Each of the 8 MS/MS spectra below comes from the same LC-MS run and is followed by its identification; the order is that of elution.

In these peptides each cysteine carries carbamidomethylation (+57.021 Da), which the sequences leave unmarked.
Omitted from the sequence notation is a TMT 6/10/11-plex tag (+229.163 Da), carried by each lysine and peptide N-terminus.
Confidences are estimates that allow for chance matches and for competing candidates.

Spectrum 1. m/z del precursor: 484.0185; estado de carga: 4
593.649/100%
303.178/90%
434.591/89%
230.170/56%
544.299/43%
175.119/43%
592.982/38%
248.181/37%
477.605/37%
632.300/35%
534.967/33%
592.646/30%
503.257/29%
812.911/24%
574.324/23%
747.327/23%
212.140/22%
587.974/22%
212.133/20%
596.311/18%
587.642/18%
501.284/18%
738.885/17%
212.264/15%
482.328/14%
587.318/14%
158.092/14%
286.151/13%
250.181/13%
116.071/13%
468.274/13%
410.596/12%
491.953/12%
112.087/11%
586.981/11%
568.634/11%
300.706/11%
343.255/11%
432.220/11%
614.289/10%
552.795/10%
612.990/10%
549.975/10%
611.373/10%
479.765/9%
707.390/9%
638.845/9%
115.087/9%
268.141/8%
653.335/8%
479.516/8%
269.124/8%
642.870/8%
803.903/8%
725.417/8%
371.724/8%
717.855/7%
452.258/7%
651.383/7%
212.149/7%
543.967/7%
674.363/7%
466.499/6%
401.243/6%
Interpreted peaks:
m/z 303.18: y2
m/z 434.59: b7 3+
m/z 230.17: whole tag
m/z 544.30: b10 3+
m/z 175.12: y1
m/z 477.61: b8 3+
m/z 632.30: y5
m/z 503.26: y4
m/z 747.33: y6
m/z 596.31: y8 2+
m/z 501.28: b9 3+
m/z 482.33: b2-NH3
m/z 587.32: b11 3+ M+1
m/z 158.09: y1-NH3
m/z 286.15: y2-NH3
m/z 250.18: b2 2+
m/z 112.09: immonium R-NH3
m/z 586.98: b11 3+
m/z 343.26: b1
m/z 432.22: y3
m/z 614.29: y5-H2O
m/z 552.80: y7 2+
m/z 611.37: b3-NH3
m/z 479.77: parent-NH3 4+
m/z 707.39: b8-NH3 2+
m/z 653.34: y9 2+
m/z 479.52: parent-H2O 4+
m/z 642.87: b7-NH3 2+
m/z 725.42: b4-NH3
m/z 371.72: b4 2+
m/z 717.86: y10 2+
m/z 651.38: b7 2+
m/z 674.36: int NSKD
Ranked matches:
* LRENSKDEAEQR - 0.99
Mods: only the fixed ones
Share of listed intensity explained: 55%
Bonds covered: 11 of 11

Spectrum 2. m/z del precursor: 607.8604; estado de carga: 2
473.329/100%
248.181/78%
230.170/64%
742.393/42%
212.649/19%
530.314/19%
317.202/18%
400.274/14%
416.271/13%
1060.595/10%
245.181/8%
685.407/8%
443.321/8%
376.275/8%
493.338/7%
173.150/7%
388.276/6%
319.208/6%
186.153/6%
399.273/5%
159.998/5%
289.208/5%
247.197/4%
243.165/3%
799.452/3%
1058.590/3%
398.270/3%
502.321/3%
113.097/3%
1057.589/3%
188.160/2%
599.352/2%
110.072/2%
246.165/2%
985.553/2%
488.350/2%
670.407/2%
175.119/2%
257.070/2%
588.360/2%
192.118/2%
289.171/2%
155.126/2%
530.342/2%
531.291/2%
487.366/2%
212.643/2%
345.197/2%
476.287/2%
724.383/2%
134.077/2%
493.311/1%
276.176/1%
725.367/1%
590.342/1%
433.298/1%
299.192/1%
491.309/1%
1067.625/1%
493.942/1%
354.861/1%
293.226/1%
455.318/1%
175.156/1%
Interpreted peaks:
m/z 473.33: y2
m/z 230.17: whole tag
m/z 742.39: b5
m/z 530.31: b3
m/z 317.20: b1
m/z 416.27: b2
m/z 685.41: y4
m/z 376.28: y1
m/z 388.28: a2
m/z 289.21: a1
m/z 799.45: y5
m/z 502.32: a3
m/z 599.35: parent-NH3 2+
m/z 588.36: y3
m/z 724.38: b5-H2O
m/z 725.37: b5-NH3
m/z 455.32: y2-H2O
Ranked matches:
* SVNPDPK - 0.99
Mods: only the fixed ones
Share of listed intensity explained: 55%
Bonds covered: 6 of 6

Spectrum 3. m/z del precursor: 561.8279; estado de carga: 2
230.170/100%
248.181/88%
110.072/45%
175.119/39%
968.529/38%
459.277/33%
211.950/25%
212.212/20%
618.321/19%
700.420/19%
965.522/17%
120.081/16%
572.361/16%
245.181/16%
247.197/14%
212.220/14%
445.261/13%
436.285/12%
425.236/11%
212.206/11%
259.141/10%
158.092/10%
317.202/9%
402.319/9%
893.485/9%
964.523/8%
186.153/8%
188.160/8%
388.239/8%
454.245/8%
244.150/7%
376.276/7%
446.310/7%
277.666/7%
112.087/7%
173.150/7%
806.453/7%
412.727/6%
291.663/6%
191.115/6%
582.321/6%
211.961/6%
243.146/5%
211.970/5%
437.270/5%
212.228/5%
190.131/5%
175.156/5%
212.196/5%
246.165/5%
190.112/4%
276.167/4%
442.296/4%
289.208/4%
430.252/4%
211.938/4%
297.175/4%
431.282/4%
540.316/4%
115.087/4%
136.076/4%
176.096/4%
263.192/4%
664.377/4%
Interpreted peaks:
m/z 230.17: whole tag
m/z 175.12: y1
m/z 459.28: b3
m/z 700.42: b5
m/z 120.08: immonium F
m/z 572.36: b4
m/z 259.14: y2-NH3
m/z 158.09: y1-NH3
m/z 317.20: b1
m/z 388.24: b2
m/z 112.09: immonium R-NH3
m/z 806.45: y7
m/z 276.17: y2
m/z 289.21: a1
m/z 431.28: a3
m/z 664.38: y5
Ranked matches:
* SAAIQFTR - 0.99
Mods: only the fixed ones
Share of listed intensity explained: 35%
Bonds covered: 7 of 7

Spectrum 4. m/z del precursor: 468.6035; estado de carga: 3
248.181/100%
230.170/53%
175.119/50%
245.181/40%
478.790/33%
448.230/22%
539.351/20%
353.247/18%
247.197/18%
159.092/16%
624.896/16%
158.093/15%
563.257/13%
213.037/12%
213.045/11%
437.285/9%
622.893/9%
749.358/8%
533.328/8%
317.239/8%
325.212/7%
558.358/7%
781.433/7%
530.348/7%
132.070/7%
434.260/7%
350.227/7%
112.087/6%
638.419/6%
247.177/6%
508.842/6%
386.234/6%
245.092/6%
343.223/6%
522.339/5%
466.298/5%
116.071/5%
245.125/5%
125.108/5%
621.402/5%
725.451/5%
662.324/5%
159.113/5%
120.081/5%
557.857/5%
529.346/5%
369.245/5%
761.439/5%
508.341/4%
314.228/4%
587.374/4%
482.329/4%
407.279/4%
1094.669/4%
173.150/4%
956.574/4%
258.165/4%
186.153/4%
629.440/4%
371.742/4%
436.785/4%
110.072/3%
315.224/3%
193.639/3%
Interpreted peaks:
m/z 230.17: whole tag
m/z 175.12: y1
m/z 478.79: b7 2+
m/z 448.23: y3
m/z 539.35: b3-NH3
m/z 159.09: immonium W
m/z 158.09: y1-NH3
m/z 563.26: y4
m/z 749.36: y6
m/z 112.09: immonium R-NH3
m/z 638.42: b4-NH3
m/z 245.13: y2-NH3
m/z 725.45: b5-NH3
m/z 662.32: y5
m/z 482.33: b2-NH3
m/z 956.57: b7
m/z 371.74: b5 2+
m/z 193.64: b1 2+
Ranked matches:
* RLGVSVDWSR - 0.99
Mods: only the fixed ones
Share of listed intensity explained: 39%
Bonds covered: 6 of 9

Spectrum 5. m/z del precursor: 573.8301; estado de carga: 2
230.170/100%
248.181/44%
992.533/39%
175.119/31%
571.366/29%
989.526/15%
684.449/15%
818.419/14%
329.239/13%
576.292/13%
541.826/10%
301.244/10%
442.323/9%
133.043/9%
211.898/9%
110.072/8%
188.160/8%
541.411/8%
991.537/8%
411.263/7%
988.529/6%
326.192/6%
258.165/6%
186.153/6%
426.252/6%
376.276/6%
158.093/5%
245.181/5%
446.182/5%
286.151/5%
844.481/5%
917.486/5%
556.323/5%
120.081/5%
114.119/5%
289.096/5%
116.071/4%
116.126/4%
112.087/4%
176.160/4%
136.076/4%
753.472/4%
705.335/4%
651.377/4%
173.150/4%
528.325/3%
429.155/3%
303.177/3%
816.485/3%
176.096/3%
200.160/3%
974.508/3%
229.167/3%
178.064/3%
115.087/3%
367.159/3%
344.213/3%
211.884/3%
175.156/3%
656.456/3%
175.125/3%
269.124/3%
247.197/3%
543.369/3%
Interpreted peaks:
m/z 230.17: whole tag
m/z 175.12: y1
m/z 571.37: b3
m/z 684.45: b4
m/z 818.42: y6
m/z 329.24: b1
m/z 576.29: y4
m/z 301.24: a1
m/z 442.32: b2
m/z 133.04: immonium C(cam)
m/z 158.09: y1-NH3
m/z 446.18: y3-NH3
m/z 286.15: y2-NH3
m/z 844.48: b5
m/z 112.09: immonium R-NH3
m/z 705.34: y5
m/z 303.18: y2
m/z 816.49: a5
m/z 656.46: a4
m/z 543.37: a3
Ranked matches:
* VLELCQR - 0.99
Mods: only the fixed ones
Share of listed intensity explained: 49%
Bonds covered: 6 of 6

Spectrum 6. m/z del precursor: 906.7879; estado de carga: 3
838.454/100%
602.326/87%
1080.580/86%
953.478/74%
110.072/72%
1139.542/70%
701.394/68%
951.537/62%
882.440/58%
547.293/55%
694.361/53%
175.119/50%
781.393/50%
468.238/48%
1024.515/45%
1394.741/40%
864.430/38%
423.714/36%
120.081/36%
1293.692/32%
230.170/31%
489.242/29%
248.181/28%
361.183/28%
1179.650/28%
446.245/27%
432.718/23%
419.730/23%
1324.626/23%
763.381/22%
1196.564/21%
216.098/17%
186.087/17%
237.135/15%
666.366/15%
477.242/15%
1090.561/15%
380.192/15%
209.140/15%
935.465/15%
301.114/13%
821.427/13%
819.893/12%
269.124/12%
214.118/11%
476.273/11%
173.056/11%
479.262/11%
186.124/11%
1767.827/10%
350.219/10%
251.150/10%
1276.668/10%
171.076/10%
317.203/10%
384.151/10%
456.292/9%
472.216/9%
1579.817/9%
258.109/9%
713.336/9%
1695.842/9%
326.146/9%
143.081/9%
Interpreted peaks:
m/z 838.45: y7
m/z 602.33: y5
m/z 1080.58: y9
m/z 953.48: b7
m/z 110.07: immonium H
m/z 1139.54: b9
m/z 701.39: y6
m/z 951.54: y8
m/z 882.44: b6
m/z 547.29: b3
m/z 694.36: b4
m/z 175.12: y1
m/z 781.39: b5
m/z 1024.52: b8
m/z 1394.74: y12
m/z 864.43: b6-H2O
m/z 120.08: immonium F
m/z 1293.69: y11
m/z 230.17: whole tag
m/z 489.24: y4
m/z 361.18: y3
m/z 1179.65: y10
m/z 446.25: b2
m/z 419.73: y7 2+
m/z 1324.63: b11
m/z 763.38: b5-H2O
m/z 1196.56: b10
m/z 216.10: int TN
m/z 186.09: int GQ
m/z 237.14: int HV
m/z 666.37: a4
m/z 380.19: int EIH
m/z 209.14: int HV-CO
m/z 935.47: b7-H2O
m/z 301.11: int DGQ
m/z 821.43: y7-NH3
m/z 214.12: int NV
m/z 476.27: y8 2+
m/z 173.06: int DG
m/z 479.26: int VEIH
m/z 186.12: int NV-CO
m/z 1767.83: b15
m/z 350.22: int IHV
m/z 251.15: int IH
m/z 1276.67: y11-NH3
m/z 317.20: b1
m/z 472.22: y4-NH3
m/z 1579.82: y14
m/z 258.11: int AAD
m/z 143.08: int AA
Ranked matches:
* SETFSTAADGQTNVEIHVLQGER - 0.99
Mods: only the fixed ones
Share of listed intensity explained: 87%
Bonds covered: 21 of 22

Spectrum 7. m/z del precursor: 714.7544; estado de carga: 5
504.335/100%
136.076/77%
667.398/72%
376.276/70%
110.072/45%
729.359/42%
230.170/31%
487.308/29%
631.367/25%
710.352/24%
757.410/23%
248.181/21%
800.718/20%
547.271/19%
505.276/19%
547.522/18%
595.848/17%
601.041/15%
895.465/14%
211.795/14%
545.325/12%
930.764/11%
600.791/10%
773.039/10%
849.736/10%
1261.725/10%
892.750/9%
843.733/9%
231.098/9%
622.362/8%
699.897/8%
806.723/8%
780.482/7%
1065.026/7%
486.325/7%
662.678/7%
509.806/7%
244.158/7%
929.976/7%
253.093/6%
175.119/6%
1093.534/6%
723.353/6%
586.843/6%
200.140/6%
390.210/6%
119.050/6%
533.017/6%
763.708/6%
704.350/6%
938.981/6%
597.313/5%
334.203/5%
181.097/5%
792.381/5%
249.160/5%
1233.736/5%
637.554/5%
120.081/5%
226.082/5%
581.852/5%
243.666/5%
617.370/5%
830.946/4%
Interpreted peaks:
m/z 504.34: y2
m/z 136.08: immonium Y
m/z 667.40: y3
m/z 376.28: y1
m/z 110.07: immonium H
m/z 729.36: b17 3+
m/z 230.17: whole tag
m/z 487.31: y2-NH3
m/z 631.37: b9 2+
m/z 710.35: b16 3+
m/z 757.41: b11 2+
m/z 505.28: b11 3+
m/z 595.85: b8 2+
m/z 895.47: b13 2+
m/z 545.33: b7 2+
m/z 930.76: b22 3+
m/z 773.04: b18 3+
m/z 849.74: b20 3+
m/z 1261.73: b9
m/z 892.75: b21 3+
m/z 231.10: int TE
m/z 622.36: b9-H2O 2+
m/z 699.90: b10 2+
m/z 806.72: b19 3+
m/z 780.48: y4
m/z 1065.03: b16 2+
m/z 486.33: y2-H2O
m/z 509.81: b6 2+
m/z 244.16: y2-NH3 2+
m/z 929.98: b14-H2O 2+
m/z 253.09: int HD
m/z 1093.53: b17 2+
m/z 586.84: b8-H2O 2+
m/z 938.98: b14 2+
m/z 597.31: b13 3+
m/z 334.20: y3 2+
m/z 1233.74: a9
m/z 120.08: immonium F
m/z 830.95: b12 2+
Ranked matches:
* RIWYGIATAHDFESHDGMTEENLYQK - 0.99
Mods: only the fixed ones
Share of listed intensity explained: 78%
Bonds covered: 19 of 25

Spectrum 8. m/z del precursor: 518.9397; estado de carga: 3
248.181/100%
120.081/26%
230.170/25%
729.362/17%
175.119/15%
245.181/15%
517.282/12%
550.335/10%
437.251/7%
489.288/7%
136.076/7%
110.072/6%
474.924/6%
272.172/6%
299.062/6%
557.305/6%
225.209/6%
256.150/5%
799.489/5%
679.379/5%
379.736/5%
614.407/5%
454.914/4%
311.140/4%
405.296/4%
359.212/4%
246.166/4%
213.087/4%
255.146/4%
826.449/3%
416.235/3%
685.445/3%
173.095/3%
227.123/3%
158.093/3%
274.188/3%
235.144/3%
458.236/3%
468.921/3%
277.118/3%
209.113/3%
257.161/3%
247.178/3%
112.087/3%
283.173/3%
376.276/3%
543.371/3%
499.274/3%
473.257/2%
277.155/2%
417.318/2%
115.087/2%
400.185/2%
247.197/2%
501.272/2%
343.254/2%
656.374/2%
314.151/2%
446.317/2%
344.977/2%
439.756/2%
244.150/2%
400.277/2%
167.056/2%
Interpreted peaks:
m/z 120.08: immonium F
m/z 230.17: whole tag
m/z 729.36: b5
m/z 175.12: y1
m/z 517.28: b3
m/z 550.34: y4
m/z 437.25: y3
m/z 489.29: a3
m/z 136.08: immonium Y
m/z 679.38: y5
m/z 359.21: b1
m/z 826.45: y6
m/z 416.24: b2
m/z 158.09: y1-NH3
m/z 274.19: y2
m/z 257.16: y2-NH3
m/z 112.09: immonium R-NH3
m/z 499.27: b3-H2O
Ranked matches:
* EGTPDFEIYVR - 0.99
Mods: only the fixed ones
Share of listed intensity explained: 37%
Bonds covered: 9 of 10

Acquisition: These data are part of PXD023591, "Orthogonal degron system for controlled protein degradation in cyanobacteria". The origin of the sample is Synechococcus elongatus PCC 7942 = FACHB-805. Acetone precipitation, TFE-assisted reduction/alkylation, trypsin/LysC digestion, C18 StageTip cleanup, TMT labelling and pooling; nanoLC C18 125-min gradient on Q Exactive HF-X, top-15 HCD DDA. Recorded for this sample: strain: PCC 7942; method: TMT labelling, nanoLC-MS/MS Q Exactive HF-X, HCD DDA; mixed conditions: uninduced, 2 h induced, 4 h induced degron system (3 replicates each). Digestion was done with trypsin.